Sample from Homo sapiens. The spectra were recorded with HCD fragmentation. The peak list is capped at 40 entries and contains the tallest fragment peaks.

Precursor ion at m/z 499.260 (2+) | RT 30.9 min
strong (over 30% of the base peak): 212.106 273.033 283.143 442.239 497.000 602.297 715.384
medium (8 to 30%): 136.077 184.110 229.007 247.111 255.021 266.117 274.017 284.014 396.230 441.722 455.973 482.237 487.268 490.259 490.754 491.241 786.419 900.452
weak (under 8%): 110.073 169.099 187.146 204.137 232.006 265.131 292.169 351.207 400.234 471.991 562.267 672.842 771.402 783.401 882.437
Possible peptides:
1) NPAIN(+0.98)GSAPR, 99%
PTMs: deamidation on N5
Taxon: Homo sapiens
Neutral mass: 996.505 Da
Order taken from the database: G6-R10
Fragment annotation:
169.099: PA internal
184.110: a2
212.106: b2
265.131: b3-H2O
266.117: b3-NH3
283.143: b3
396.230: b4
442.239: y9^2
487.268: y5
490.259: parent-H2O^2
490.754: parent-NH3^2
602.297: y6
715.384: y7
786.419: y8